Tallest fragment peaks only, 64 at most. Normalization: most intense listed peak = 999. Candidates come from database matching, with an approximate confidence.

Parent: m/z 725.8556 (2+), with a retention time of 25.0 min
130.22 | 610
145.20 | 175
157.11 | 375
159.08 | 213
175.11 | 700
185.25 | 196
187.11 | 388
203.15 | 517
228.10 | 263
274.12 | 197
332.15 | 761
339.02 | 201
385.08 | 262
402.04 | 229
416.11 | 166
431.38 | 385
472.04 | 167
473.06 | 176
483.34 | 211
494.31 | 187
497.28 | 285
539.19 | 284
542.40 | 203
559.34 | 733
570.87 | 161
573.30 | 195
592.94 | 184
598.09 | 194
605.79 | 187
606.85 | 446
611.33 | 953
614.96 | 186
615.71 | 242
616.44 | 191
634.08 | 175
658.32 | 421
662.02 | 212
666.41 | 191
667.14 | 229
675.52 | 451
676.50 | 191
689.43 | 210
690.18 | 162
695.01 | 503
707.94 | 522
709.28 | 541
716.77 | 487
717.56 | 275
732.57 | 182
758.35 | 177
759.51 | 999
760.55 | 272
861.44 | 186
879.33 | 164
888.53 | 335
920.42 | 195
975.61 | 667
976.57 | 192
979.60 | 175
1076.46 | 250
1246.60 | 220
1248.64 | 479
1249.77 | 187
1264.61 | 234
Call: TTDGTSETVQVGGAK (99%)
Modified residues: none | Elemental formula: C58H99N17O26 | Calculated monoisotopic mass: 1449.6947 Da | Bond coverage: 10 of 14 | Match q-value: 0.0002 | Order not fixed by the main ion series: D3-G4, G12-K15
Fragment annotation: {"a2": 175.11, "b2": 203.15, "y4": 332.15, "y5": 431.38, "y6-NH3": 542.40, "y6": 559.34, "y7": 658.32, "y14²⁺": 675.52, "p-H2O²⁺": 716.77, "y8": 759.51, "y8 13C": 760.55, "y9": 888.53, "y10": 975.61, "y10 13C": 976.57, "y11": 1076.46, "y13": 1248.64, "y13 13C": 1249.77}

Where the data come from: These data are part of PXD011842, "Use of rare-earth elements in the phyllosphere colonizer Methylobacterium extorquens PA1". Sampled organism(s): Methylorubrum extorquens PA1. The peptides come from proteins digested with trypsin. Fragmentation: HCD; instrument: Orbitrap Fusion. The fragment scans are low resolution (about ±0.5 m/z).